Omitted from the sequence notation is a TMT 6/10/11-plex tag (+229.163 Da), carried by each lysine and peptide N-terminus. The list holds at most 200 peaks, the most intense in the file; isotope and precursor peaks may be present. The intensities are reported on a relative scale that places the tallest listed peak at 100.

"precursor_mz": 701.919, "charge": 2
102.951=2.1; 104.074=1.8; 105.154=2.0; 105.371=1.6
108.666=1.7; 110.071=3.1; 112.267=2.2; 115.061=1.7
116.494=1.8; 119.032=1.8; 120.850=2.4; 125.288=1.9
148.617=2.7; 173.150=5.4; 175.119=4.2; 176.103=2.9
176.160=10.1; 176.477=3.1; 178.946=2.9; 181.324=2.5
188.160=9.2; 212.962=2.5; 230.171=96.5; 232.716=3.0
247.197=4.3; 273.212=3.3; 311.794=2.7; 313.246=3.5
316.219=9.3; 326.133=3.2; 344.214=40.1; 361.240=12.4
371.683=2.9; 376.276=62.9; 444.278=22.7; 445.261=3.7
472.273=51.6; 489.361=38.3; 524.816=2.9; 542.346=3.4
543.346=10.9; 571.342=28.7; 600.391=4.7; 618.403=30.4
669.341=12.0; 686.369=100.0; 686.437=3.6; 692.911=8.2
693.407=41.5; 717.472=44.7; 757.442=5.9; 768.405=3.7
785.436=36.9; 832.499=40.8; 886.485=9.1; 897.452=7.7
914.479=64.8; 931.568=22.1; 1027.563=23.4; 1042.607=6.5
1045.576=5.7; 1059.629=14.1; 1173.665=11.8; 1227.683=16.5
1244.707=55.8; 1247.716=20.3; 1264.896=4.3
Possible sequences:
1) NQVDVEIK [0.99]
Modifications: only the fixed ones; Elemental formula: C56[13C]8H109N13[15N]2O19; Measured neutral mass: 1401.823 Da
Identified fragments:
mz,ion
376.28,y1
489.36,y2
618.40,y3
717.47,y4
832.50,y5
931.57,y6
1059.63,y7
344.21,b1
472.27,b2
571.34,b3
686.37,b4
785.44,b5
914.48,b6
1027.56,b7
600.39,y3-H2O
1042.61,y7-NH3
669.34,b4-NH3
768.41,b5-NH3
897.45,b6-NH3
316.22,a1
444.28,a2
543.35,a3
757.44,a5
886.49,a6
692.91,parent-H2O^2
693.41,parent-NH3^2
230.17,tag ion

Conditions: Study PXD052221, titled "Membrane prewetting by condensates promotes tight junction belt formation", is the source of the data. This sample is of Canis lupus familiaris origin. Experimental condition: strain: MDCK-II. enzyme=trypsin. Measured on Orbitrap Fusion Lumos.